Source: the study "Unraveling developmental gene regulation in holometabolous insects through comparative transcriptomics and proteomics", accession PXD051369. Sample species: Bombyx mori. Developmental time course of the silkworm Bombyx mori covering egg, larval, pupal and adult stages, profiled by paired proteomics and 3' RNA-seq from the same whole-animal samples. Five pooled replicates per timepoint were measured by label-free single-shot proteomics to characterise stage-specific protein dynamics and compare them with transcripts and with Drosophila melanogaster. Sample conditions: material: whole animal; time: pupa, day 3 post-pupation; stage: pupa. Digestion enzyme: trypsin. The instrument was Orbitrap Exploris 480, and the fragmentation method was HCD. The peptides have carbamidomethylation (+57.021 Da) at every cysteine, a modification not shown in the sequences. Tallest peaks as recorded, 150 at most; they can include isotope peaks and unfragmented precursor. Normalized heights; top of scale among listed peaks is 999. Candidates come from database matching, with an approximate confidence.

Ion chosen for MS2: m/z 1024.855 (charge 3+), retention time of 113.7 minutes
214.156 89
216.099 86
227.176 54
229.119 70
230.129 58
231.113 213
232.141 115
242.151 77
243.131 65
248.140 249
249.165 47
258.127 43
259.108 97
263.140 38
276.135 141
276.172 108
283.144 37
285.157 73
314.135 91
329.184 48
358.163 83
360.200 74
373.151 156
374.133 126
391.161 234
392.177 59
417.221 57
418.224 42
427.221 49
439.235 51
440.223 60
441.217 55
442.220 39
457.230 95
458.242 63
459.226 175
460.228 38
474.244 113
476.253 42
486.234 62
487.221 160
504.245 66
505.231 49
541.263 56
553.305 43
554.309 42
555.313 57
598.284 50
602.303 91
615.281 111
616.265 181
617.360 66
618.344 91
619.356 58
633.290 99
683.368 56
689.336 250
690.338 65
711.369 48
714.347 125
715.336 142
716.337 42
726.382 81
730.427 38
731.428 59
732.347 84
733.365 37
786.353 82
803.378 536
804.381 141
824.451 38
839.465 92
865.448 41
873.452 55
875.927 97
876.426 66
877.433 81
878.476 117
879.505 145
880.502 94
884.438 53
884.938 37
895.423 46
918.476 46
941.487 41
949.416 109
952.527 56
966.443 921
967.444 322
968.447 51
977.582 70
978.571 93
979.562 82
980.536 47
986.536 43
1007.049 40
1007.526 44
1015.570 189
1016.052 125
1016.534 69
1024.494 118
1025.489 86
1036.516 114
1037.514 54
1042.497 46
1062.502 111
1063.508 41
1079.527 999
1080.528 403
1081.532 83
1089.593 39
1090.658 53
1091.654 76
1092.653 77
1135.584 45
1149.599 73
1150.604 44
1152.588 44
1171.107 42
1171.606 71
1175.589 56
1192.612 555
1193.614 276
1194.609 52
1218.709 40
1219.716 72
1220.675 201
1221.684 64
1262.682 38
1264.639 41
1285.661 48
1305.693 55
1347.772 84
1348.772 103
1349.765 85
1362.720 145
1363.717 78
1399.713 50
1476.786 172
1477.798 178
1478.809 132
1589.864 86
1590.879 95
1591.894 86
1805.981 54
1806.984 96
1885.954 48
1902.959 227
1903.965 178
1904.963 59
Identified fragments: 216.099 -> SQ internal; 227.176 -> LI internal; 229.119 -> DI internal; 232.141 -> y2; 248.140 -> a2; 258.127 -> b2-H2O; 259.108 -> b2-NH3; 263.140 -> VY internal; 276.135 -> b2; 276.172 -> FK internal; 285.157 -> LNG internal; 314.135 -> PTD internal; 358.163 -> DIE internal; 360.200 -> y3; 373.151 -> b3-H2O; 374.133 -> b3-NH3; 391.161 -> b3; 427.221 -> PTDL internal; 439.235 -> YFK internal; 457.230 -> DIEV internal; 474.244 -> y4; 476.253 -> a4; 486.234 -> b4-H2O; 487.221 -> b4-NH3; 504.245 -> b4; 505.231 -> FDIE internal; 541.263 -> PTDLN internal; 598.284 -> PTDLNG internal; 602.303 -> y5; 615.281 -> b5-H2O; 616.265 -> b5-NH3; 633.290 -> b5; 689.336 -> y6; 690.338 -> y6 M+1; 714.347 -> b6-H2O; 715.336 -> b6-NH3; 716.337 -> b6-NH3 M+1; 786.353 -> y7-NH3; 803.378 -> y7; 804.381 -> y7 M+1; 875.927 -> b15-NH3++; 876.426 -> b15-NH3++ M+1; 884.438 -> b15++; 884.938 -> b15++ M+1; 895.423 -> b7; 949.416 -> y8-NH3; 966.443 -> y8; 967.444 -> y8 M+1; 968.447 -> y8 M+2; 1007.526 -> y18-NH3++; 1042.497 -> b8; 1062.502 -> y9-NH3; 1063.508 -> y9-NH3 M+1; 1079.527 -> y9; 1080.528 -> y9 M+1; 1081.532 -> y9 M+2; 1171.107 -> y20++; 1171.606 -> y20++ M+1; 1175.589 -> y10-NH3; 1192.612 -> y10; 1193.614 -> y10 M+1; 1194.609 -> y10 M+2; 1305.693 -> y11; 1362.720 -> y12; 1363.717 -> y12 M+1; 1885.954 -> y17-NH3; 1902.959 -> y17; 1903.965 -> y17 M+1; 1904.963 -> y17 M+2
Best match: QFDIEVYFKPTDLNGLILYNSQNQGR - 0.99
Modifications: none; Theoretical neutral mass: 3071.5352 Da; Bond coverage: 19 of 25; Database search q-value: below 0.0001; Observed mass: 3071.543 Da; Residues whose order the peaks leave open: Q1-F2, P10-N14, G25-R26